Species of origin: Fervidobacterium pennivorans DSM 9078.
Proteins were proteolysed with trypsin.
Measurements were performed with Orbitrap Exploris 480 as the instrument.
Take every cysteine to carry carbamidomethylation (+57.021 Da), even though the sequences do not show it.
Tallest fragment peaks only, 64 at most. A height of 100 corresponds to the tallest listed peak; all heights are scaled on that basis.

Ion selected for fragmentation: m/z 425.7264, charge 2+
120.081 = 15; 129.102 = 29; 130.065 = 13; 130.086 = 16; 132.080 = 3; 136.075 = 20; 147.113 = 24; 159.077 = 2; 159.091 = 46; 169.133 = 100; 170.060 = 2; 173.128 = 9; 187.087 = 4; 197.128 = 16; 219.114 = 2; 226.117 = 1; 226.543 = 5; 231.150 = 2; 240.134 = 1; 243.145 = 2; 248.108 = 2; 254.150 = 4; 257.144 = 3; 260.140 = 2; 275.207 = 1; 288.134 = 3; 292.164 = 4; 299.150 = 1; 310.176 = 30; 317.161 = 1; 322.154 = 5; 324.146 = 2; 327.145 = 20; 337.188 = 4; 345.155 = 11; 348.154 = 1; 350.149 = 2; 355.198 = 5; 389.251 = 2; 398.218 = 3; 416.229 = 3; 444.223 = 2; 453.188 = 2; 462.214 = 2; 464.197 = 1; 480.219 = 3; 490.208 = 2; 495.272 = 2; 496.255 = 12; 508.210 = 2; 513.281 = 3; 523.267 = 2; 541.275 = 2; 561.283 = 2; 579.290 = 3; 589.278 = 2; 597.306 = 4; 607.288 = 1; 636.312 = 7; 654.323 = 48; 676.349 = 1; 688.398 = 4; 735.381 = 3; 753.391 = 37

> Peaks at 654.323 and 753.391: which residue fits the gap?
The spacing of 99.068 matches valine (V), whose residue mass is 99.068.

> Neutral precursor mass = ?
Computed: 849.438 Da. Method: (m/z − 1.00728) × 2.

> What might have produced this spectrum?
PVGTWYK, 99%

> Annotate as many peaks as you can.
129.102: y1-H2O
130.086: y1-NH3
136.075: Y immonium
147.113: y1
159.077: int(GT)
159.091: W immonium
169.133: a2
197.128: b2
254.150: b3
260.140: int(TW-CO)
288.134: int(TW)
292.164: y2-H2O
310.176: y2
322.154: int(WY-CO)
327.145: int(GTW-H2O)
337.188: b4-H2O
345.155: int(GTW)
350.149: int(WY)
355.198: b4
444.223: int(VGTW)
496.255: y3
513.281: a5
523.267: b5-H2O
541.275: b5
579.290: y4-H2O
597.306: y4
636.312: y5-H2O
654.323: y5
735.381: y6-H2O
753.391: y6